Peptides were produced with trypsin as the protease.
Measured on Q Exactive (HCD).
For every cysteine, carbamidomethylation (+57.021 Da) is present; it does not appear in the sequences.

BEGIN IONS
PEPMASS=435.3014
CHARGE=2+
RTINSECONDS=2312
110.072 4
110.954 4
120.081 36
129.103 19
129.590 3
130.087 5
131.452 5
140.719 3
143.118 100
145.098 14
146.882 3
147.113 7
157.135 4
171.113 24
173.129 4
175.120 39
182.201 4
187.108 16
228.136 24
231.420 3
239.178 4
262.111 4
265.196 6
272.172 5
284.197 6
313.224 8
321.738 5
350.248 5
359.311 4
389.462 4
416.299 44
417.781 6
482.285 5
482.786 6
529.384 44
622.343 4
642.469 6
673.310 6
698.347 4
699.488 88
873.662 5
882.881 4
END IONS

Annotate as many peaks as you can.
147.113 (y1) | 416.299 (y3) | 529.384 (y4) | 265.196 (y4^2) | 642.469 (y5) | 321.738 (y5^2) | 699.488 (y6) | 350.248 (y6^2) | 171.113 (b2) | 228.136 (b3) | 129.103 (y1-18) | 130.087 (y1-17) | 313.224 (y5-17^2) | 143.118 (a2) | 284.197 (int LGL)

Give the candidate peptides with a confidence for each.
GLGLILRK, very high

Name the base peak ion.
The peak at m/z 143.118 is a2: the first 2 residues (GL), charge 1+, minus CO.